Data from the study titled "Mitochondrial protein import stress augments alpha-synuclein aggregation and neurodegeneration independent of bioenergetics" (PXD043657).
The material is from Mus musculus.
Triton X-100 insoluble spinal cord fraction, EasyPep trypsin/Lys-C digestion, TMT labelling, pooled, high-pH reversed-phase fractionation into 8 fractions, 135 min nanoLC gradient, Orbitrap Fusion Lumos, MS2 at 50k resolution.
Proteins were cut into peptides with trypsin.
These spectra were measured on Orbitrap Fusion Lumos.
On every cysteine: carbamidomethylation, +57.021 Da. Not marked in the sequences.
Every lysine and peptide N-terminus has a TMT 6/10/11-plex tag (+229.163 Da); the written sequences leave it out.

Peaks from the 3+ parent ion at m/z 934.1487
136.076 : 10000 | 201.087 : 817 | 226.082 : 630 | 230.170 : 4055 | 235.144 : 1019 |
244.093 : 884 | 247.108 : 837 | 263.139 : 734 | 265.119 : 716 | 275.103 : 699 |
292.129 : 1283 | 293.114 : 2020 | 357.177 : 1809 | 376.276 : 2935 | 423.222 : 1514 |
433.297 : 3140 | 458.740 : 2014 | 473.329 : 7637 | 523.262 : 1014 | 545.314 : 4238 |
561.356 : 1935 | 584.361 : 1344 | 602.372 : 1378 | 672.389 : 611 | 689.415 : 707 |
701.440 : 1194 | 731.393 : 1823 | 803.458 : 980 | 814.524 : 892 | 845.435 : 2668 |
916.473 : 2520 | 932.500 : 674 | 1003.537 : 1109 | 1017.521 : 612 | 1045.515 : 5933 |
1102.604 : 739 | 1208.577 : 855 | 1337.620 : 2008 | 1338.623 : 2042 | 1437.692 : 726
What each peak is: 136.076: imm. Y | 201.087: internal-AE | 226.082: internal-EN-H2O | 230.170: whole tag | 235.144: internal-VY-CO | 244.093: internal-EN | 263.139: internal-VY | 265.119: internal-EY-CO | 275.103: internal-EY-H2O | 293.114: internal-EY | 376.276: y1 | 433.297: y2 | 545.314: b3 | 561.356: y3 | 672.389: y4-NH3 | 689.415: y4 | 731.393: b4 | 803.458: y5 | 845.435: b5 | 916.473: b6 | 932.500: y6 | 1003.537: y7 | 1017.521: a7 | 1045.515: b7 | 1102.604: y8 | 1208.577: b8 | 1337.620: b9 | 1338.623: b9 M+1
Top candidate: SLDWNAEYEVYVVAENQQGK
Probability: 99%
Modifications: only the fixed ones; Precursor error: +4.3 ppm; Matched intensity: 73%; From protein: Neural cell adhesion molecule 1 (Ncam1, P13595); Location: 663-682; Species: Mus musculus